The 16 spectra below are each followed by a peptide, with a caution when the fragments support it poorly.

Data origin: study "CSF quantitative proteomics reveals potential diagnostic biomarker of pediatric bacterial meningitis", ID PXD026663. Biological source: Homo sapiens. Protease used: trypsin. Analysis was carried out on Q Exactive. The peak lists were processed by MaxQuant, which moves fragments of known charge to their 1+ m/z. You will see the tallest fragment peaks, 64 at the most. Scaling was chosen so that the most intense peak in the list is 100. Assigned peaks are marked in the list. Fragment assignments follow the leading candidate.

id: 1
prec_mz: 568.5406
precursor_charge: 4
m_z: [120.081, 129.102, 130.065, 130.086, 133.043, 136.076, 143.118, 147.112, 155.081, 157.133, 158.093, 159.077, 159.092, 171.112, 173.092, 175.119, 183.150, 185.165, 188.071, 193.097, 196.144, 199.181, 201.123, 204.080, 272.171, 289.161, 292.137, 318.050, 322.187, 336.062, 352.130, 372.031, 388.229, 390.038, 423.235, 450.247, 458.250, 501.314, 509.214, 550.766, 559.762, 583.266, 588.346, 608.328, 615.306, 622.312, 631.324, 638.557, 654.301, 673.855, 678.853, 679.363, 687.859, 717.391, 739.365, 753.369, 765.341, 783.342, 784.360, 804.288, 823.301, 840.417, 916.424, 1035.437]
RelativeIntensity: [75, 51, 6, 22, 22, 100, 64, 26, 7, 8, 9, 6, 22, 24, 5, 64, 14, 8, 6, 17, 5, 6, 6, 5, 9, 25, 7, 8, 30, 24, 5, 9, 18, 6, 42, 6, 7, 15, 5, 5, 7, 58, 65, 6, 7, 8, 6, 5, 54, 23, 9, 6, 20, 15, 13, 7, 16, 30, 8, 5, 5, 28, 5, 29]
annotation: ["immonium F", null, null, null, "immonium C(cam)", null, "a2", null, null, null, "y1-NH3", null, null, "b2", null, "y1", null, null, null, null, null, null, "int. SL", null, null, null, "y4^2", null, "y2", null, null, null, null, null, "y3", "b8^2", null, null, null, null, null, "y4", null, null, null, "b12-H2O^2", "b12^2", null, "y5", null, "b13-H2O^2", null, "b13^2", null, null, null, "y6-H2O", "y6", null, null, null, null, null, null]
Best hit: AVGNLRKC(+57.02)STSSLLEAC(+57.02)TFR at M+1 (very strong)
Formula: C94H160N30O31S2
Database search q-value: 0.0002
Organism: Homo sapiens

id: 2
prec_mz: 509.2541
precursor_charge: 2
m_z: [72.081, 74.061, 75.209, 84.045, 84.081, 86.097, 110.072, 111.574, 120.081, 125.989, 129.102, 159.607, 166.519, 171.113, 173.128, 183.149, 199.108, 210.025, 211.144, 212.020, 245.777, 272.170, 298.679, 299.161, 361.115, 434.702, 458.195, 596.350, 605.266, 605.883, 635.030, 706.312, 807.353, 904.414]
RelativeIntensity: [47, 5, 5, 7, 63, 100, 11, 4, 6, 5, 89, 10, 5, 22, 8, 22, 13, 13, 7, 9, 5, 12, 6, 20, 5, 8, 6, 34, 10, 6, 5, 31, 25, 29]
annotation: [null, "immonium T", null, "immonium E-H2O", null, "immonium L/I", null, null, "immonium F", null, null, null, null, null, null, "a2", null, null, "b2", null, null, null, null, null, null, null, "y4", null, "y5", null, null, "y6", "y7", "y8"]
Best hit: IPTTFEN(-17.03)GR (moderate)

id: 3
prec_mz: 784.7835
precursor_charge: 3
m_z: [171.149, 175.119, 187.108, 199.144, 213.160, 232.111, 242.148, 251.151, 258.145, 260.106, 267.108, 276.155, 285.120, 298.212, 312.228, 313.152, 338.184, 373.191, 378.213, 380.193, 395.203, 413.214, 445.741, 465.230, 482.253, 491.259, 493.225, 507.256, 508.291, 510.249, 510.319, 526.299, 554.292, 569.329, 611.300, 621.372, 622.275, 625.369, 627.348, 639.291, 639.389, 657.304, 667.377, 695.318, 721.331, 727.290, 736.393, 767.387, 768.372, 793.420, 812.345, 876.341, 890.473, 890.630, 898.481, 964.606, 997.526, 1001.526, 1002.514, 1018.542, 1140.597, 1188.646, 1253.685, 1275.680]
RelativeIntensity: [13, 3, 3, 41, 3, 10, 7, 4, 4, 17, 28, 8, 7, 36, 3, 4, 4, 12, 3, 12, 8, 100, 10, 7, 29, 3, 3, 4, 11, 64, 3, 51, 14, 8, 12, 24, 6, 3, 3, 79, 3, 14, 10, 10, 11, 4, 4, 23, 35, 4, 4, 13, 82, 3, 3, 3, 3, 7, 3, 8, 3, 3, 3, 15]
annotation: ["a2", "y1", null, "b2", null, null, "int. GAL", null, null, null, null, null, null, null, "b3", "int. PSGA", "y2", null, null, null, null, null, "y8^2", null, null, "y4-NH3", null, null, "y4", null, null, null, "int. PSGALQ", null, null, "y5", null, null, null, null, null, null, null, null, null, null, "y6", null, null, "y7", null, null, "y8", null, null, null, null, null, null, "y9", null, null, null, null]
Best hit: VVLPSGALQISRLQPGDIGIYR (strong)
Formula: C106H178N30O30
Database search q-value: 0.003
Organism: Homo sapiens

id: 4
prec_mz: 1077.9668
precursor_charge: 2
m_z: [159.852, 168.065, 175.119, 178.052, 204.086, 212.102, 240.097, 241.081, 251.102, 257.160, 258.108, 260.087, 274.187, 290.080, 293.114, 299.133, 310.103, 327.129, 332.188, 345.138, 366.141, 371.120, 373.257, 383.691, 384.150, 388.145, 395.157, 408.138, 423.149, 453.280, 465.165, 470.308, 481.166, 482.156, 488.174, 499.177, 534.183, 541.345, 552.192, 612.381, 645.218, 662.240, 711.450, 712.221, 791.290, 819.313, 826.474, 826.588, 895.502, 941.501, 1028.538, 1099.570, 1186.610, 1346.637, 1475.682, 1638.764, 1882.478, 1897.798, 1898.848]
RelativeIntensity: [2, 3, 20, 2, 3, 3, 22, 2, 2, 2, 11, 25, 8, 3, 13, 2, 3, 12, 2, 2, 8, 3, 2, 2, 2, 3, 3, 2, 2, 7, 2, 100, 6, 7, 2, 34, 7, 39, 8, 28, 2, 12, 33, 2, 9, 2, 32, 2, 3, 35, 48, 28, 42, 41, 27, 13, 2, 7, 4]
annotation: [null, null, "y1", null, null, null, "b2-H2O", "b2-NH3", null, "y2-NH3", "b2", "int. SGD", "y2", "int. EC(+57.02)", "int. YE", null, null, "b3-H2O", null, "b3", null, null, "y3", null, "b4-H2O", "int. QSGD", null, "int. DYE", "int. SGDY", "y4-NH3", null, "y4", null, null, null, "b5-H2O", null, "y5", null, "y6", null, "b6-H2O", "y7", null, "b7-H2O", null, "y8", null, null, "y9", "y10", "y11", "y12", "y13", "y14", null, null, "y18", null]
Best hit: EQSGDYEC(+57.02)SASN(+0.98)DVAAPVVR (very strong)
Formula: C87H135N25O37S
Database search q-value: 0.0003
Organism: Homo sapiens

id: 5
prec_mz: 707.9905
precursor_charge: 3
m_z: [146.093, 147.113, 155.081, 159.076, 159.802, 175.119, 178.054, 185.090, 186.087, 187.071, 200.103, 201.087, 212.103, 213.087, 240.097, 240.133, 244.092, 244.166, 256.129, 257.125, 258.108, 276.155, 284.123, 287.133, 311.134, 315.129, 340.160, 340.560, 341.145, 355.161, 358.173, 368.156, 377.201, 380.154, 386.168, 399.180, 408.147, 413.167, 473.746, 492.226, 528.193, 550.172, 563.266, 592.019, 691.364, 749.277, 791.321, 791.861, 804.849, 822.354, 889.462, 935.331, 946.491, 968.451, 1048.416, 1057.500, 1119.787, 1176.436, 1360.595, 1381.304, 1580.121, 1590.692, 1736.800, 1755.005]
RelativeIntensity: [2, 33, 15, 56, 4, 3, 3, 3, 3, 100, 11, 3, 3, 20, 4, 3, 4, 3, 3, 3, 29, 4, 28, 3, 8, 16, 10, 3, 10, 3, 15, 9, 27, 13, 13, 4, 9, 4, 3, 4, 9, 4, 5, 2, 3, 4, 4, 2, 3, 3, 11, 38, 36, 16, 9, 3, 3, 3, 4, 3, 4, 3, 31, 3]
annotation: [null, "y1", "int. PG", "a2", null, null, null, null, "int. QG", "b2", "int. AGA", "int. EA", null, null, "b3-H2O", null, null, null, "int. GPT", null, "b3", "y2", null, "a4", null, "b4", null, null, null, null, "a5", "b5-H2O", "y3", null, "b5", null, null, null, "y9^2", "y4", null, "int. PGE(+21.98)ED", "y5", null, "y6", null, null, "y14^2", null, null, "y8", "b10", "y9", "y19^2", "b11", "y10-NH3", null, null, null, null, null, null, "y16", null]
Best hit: GEAGAPGEEDIQGPTKADTEK plus a sodium ion in place of a proton (+21.982 Da), site not determined (strong)
Organism: Homo sapiens

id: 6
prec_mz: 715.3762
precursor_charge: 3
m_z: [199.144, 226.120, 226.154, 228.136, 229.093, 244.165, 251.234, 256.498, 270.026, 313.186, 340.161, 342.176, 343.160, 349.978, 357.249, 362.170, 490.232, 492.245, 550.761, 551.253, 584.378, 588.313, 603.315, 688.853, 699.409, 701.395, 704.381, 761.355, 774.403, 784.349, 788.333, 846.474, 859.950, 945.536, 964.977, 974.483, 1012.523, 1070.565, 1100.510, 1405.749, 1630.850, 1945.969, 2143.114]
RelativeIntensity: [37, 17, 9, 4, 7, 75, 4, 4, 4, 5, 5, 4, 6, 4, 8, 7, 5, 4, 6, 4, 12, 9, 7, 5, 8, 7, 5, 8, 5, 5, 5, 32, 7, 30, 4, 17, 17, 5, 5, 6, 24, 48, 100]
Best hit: unassigned

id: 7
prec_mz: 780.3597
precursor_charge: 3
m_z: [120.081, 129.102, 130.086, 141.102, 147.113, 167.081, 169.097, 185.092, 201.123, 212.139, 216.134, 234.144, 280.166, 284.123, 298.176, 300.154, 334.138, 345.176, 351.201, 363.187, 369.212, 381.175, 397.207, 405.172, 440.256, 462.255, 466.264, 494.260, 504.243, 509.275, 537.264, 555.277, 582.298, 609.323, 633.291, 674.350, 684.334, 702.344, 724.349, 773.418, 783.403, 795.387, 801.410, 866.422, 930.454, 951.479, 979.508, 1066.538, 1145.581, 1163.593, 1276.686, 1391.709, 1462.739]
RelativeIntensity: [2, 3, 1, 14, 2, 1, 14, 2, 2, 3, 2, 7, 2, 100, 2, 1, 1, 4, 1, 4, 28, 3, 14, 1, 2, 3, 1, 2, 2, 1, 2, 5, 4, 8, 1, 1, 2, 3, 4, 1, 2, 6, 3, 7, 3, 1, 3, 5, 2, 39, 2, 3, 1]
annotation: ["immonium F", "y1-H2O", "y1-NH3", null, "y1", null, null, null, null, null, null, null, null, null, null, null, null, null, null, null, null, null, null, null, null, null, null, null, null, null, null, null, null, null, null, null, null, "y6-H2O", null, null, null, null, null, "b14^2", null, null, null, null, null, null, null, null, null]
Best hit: EGRM(+15.99)SYADFVWFLISEEDK at M+1 (very weak) or IRTHNSEVEEDDMDKHQQK (very weak) or EGRMSYADFVW(+15.99)FLISEEDK at M+1 (very weak)

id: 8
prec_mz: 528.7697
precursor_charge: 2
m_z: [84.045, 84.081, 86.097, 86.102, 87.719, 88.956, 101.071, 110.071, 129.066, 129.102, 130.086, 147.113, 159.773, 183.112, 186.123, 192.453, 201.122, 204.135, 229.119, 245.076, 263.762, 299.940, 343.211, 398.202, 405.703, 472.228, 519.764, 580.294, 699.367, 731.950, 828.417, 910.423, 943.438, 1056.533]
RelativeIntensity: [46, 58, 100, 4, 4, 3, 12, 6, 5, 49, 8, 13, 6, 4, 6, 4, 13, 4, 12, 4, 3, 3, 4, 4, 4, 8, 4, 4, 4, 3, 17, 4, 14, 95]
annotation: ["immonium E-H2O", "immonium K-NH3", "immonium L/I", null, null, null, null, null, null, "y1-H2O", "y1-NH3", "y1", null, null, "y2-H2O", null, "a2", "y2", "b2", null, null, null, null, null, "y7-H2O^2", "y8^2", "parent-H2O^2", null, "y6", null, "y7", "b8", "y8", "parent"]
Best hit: LDELRD(-18.01)EGK (weak) or LDELRDE(-18.01)GK (very weak)
The doubt is over which residue is modified.
Organism: Homo sapiens

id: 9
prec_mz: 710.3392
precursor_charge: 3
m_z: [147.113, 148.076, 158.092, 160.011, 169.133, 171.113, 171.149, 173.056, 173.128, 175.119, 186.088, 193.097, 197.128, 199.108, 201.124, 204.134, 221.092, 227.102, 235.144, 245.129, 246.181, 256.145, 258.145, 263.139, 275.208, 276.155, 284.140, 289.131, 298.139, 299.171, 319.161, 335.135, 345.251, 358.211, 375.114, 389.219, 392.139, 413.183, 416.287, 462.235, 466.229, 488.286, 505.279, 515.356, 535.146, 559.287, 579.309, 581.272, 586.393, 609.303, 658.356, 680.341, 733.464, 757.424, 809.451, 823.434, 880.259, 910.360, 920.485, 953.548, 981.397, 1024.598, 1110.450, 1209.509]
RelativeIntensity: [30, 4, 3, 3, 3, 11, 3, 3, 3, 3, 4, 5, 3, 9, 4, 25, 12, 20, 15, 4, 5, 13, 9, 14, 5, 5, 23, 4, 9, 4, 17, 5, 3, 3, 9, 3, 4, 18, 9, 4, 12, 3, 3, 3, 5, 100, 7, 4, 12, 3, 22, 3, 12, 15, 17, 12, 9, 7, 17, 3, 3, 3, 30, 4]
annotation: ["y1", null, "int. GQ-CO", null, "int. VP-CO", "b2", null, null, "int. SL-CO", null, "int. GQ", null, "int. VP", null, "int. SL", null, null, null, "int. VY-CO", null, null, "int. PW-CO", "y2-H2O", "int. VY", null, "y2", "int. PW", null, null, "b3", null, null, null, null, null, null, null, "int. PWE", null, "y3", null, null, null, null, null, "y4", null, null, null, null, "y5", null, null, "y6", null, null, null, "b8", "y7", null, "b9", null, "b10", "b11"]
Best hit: LGQSLDC(+57.02)NAEVYVVPWEK with a sodium ion in place of a proton (+21.982 Da) (unlocalised) (strong)
Organism: Homo sapiens

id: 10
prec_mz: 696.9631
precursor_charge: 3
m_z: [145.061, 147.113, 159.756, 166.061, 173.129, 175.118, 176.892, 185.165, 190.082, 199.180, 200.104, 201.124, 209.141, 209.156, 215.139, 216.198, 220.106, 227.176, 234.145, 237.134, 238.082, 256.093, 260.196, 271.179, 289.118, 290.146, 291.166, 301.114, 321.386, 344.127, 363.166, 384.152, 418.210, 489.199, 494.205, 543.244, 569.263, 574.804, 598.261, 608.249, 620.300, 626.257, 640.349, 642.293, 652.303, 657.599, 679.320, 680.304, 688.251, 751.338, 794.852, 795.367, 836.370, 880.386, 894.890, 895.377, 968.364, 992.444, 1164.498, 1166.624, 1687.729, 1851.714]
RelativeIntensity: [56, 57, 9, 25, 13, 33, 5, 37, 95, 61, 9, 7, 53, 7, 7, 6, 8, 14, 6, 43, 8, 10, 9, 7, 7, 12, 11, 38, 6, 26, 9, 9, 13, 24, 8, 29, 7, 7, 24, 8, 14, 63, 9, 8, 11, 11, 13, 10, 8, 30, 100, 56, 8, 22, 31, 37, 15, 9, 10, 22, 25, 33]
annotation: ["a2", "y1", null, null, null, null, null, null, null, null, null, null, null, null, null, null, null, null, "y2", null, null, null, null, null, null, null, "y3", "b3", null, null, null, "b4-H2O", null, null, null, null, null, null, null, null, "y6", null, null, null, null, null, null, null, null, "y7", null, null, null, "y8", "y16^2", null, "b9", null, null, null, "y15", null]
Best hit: GDQTVSDNELQEMSNQGSK with a sodium ion in place of a proton (+21.982 Da); the site is not settled (strong)
Organism: Homo sapiens

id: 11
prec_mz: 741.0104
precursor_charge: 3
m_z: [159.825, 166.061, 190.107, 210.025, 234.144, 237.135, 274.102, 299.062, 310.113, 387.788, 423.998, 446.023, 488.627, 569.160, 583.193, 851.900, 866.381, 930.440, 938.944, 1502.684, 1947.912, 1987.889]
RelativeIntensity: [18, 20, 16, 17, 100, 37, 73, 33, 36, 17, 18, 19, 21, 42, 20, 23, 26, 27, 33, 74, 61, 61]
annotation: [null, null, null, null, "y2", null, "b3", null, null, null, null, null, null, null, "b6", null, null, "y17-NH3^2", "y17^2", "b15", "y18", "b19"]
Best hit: SGEATDGARPQALPEPMQESK with a sodium ion in place of a proton (+21.982 Da); the site is not settled (weak)

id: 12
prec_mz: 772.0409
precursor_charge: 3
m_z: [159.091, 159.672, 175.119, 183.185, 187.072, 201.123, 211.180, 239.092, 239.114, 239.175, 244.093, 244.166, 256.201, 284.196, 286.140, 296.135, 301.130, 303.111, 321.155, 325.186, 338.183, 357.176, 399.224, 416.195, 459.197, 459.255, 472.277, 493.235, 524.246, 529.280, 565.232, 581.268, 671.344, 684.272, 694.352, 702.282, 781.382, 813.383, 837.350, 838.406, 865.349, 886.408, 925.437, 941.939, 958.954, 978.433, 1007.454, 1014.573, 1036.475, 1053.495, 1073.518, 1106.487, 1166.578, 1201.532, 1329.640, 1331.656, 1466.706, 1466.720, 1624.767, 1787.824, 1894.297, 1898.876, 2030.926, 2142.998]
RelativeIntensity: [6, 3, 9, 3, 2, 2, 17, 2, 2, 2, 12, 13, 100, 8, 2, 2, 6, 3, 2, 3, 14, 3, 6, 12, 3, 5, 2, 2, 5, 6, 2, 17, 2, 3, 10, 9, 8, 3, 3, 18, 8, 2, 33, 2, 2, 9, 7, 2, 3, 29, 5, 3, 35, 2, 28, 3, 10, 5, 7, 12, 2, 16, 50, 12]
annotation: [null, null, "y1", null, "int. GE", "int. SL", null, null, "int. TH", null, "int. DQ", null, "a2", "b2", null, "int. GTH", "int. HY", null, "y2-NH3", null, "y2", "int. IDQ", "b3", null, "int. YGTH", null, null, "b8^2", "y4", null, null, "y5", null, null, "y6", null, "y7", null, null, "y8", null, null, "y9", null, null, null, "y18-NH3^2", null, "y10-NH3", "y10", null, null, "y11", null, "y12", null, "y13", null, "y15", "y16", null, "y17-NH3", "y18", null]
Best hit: (+57.02)-LIDQYGTHYLQSGSLGGEYR (moderate)

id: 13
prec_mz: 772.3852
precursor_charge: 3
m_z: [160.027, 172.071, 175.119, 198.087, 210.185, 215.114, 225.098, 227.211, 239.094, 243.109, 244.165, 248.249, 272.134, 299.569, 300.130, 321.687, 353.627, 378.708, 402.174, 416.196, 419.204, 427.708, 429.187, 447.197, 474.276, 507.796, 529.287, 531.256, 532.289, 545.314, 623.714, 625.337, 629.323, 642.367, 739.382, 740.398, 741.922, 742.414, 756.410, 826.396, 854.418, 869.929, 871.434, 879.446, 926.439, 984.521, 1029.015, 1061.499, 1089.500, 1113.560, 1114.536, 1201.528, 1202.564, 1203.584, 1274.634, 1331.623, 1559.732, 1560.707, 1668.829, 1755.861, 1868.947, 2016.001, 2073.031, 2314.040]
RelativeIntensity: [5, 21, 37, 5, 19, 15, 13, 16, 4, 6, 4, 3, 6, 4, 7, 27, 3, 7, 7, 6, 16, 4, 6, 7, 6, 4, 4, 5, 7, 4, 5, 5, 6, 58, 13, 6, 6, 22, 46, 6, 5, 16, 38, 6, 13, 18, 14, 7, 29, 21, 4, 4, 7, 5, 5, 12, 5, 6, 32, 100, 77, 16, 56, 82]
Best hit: unknown

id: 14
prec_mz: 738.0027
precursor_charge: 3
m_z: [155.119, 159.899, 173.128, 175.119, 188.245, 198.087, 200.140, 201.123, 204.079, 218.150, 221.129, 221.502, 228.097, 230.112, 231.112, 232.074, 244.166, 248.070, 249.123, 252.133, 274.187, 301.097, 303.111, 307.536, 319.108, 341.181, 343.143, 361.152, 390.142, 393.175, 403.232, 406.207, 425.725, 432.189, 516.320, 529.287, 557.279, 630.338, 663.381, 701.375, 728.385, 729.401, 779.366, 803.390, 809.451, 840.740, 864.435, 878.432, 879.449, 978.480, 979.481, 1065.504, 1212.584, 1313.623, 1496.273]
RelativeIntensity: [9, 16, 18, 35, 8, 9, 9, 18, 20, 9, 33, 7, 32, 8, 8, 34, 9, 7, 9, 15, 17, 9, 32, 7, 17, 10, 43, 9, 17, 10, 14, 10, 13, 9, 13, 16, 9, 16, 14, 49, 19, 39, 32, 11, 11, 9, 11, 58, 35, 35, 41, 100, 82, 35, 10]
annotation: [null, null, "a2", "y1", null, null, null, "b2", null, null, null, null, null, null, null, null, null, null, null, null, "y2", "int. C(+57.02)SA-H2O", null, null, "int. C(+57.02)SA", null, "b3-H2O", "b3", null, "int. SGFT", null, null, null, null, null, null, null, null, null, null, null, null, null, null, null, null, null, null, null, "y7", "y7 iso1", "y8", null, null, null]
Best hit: LSC(+57.02)SASGFTFSSYAM(+15.99)HWVR at M+2 (weak)

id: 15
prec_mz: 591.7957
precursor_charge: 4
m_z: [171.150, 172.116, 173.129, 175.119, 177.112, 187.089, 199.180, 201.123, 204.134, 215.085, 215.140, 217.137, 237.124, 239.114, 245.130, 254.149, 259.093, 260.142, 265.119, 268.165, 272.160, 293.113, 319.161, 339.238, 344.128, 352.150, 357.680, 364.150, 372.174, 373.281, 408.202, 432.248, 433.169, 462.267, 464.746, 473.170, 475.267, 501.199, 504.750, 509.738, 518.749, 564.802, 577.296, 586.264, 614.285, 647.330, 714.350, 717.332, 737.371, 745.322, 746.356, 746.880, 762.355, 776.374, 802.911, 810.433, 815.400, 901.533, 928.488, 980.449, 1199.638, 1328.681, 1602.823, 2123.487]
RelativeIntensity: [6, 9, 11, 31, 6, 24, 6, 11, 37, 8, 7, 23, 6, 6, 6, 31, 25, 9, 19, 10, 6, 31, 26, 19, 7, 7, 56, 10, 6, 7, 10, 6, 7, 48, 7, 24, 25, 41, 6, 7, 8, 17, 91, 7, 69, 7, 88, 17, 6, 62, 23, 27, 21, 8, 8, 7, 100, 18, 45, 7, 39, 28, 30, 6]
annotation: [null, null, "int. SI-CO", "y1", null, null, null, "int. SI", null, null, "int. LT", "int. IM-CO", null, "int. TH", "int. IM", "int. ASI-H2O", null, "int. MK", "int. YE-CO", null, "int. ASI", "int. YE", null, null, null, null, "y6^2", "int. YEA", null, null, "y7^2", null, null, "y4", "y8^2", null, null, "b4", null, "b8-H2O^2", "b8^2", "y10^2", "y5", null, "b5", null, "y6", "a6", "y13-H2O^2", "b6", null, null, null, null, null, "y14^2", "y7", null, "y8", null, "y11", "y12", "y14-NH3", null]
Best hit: M(+15.99)LE(-18.01)EIMKYEASILTHDSSIR (weak) or M(+15.99)LEE(-18.01)IMKYEASILTHDSSIR (weak)
The doubt is over which residue is modified.
Organism: Homo sapiens

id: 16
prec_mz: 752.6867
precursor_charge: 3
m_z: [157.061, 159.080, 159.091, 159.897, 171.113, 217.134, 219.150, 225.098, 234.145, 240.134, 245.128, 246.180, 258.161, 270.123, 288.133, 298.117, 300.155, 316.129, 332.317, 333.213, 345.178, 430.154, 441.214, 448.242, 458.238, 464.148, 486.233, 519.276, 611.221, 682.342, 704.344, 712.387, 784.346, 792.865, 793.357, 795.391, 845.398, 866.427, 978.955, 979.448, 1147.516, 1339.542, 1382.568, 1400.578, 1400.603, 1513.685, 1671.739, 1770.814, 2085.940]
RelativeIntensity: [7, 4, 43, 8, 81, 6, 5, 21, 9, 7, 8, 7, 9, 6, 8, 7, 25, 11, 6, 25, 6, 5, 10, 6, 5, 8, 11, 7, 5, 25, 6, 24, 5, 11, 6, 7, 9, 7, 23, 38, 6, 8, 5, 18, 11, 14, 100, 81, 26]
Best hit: unknown